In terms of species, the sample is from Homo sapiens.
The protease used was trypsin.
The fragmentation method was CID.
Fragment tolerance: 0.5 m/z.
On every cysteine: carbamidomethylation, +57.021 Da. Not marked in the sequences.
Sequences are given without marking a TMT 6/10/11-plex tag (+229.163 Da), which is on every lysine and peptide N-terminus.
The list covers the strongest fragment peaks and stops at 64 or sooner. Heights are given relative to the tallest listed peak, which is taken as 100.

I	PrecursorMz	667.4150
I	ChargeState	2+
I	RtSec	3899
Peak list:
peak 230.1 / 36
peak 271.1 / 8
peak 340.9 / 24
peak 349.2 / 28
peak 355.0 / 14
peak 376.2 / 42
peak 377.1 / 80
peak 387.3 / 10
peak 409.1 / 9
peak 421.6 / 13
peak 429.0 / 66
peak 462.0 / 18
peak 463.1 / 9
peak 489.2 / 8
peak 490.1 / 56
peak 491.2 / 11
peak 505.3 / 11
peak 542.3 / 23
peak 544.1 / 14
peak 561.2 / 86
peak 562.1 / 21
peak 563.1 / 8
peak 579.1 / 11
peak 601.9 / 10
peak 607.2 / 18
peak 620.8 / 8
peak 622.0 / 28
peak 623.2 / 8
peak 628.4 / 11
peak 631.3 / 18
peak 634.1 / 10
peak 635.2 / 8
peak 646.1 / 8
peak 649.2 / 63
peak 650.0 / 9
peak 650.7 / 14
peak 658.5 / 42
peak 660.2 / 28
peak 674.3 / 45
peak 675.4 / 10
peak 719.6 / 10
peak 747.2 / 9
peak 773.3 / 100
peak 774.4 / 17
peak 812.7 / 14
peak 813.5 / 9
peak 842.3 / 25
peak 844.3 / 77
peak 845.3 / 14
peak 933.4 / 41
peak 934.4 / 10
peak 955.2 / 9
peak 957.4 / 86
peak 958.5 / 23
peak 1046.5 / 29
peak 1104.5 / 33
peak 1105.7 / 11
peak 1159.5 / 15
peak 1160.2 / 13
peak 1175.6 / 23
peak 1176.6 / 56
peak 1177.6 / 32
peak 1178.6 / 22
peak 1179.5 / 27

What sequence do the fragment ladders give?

For precursor m/z 667.4150 and charge 2+: neutral mass 1332.815 Da.

The y series is read from the C-terminus and starts from water plus a proton (19.018):
y ion 660.2: +641.2 = a stretch of undetermined residues
y ion 773.3: +113.1 = L/I
y ion 844.3: +71.0 = A
y ion 957.4: +113.1 = L/I
Taking the last y ion from MH+ leaves 376.4 = F with the terminal +229.16

b series from the N-terminal end, starting value H+ (1.007):
b1 377.1: +376.1 = F with the terminal +229.16
b2 490.1: +113.0 = L/I
b4 674.3: +184.2 = a gap (could be A + L/I, or P + S, in either order)
b6 933.4: +259.1 = a gap (could be C(+57.02) + V, or M + Q, in either order)
b7 1046.5: +113.1 = L/I
b8 1159.5: +113.0 = L/I
MH+ - H2O - last b ion: 156.3 = R

Combined: FLAL[259.1]LLR. These steps give only the mass of each gap. Mass does not tell L from I, so L stands for either.

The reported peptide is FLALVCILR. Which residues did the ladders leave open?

VC(+57.02) weighs 259.099, for the gap of 259.1.
The peptide's calculated mass is 1332.815 Da.

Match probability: 0.99
Fragment matches: 271.1: y(2)-NH3; 349.2: a(1); 377.1: b(1); 387.3: y(6)^2; 490.1: b(2); 491.2: b(2)+i; 544.1: y(4)-NH3; 561.2: b(3) or y(4); 658.5: precursor-H2O^2; 660.2: y(5); 674.3: b(4); 675.4: b(4)+i; 773.3: y(6); 774.4: y(6)+i; 844.3: y(7); 845.3: y(7)+i; 933.4: b(6); 934.4: b(6)+i; 957.4: y(8); 958.5: y(8)+i; 1046.5: b(7); 1159.5: b(8)